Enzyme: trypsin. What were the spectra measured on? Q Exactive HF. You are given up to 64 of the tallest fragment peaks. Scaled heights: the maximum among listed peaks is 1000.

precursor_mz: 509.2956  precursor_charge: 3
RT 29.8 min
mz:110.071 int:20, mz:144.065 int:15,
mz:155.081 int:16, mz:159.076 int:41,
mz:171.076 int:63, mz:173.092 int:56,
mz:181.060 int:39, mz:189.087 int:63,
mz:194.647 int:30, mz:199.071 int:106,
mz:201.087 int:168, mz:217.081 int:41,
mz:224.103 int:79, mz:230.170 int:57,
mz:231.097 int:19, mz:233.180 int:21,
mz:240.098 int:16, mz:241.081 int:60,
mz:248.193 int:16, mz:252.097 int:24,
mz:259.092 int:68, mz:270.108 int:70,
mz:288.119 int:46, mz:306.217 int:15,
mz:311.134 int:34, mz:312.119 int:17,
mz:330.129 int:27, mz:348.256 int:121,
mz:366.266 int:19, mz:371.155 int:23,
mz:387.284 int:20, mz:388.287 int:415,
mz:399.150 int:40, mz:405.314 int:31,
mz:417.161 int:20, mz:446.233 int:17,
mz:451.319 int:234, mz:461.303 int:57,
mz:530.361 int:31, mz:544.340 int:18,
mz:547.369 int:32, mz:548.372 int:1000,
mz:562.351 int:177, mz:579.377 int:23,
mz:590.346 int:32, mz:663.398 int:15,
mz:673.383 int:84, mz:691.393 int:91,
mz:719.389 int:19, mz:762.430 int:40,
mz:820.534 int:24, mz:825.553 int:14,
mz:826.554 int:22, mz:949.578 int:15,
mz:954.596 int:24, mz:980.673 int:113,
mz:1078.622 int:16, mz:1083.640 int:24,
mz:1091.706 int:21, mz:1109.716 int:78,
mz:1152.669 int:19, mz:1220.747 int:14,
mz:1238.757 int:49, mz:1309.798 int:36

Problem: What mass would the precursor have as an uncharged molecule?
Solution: 1524.865 Da [(m/z − 1.00728) × 3].

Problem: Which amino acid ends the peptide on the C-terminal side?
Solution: K, that is, lysine.

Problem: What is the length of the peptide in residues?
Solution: 8 residues in total.

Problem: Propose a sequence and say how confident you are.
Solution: ESAEEK(tmtpro)PK(tmtpro)
ID confidence: 99%
Other candidates: none found

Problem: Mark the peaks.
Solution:
159.076 int. SA
173.092 int. AE-28
189.087 a2
199.071 b2-18
201.087 int. AE
217.081 b2
231.097 int. EE-28
241.081 int. EE-18
259.092 int. EE
270.108 b3-18
288.119 b3
312.119 int. AEE-18
330.129 int. AEE
399.150 b4-18
417.161 b4
451.319 y1
530.361 y2-18
544.340 int. EK(tmtpro)-18
548.372 y2
562.351 int. EK(tmtpro)
673.383 int. EEK(tmtpro)-18
691.393 int. EEK(tmtpro)
762.430 int. AEEK(tmtpro)
980.673 y3
1091.706 y4-18
1109.716 y4
1220.747 y5-18
1238.757 y5
1309.798 y6

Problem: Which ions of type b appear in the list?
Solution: b2, b3 and b4.

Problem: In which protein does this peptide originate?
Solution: Brain acid soluble protein 1 (Basp1, Q05175), residues 53 to 60.

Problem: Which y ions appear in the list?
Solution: y1, y2, y3, y4, y5 and y6.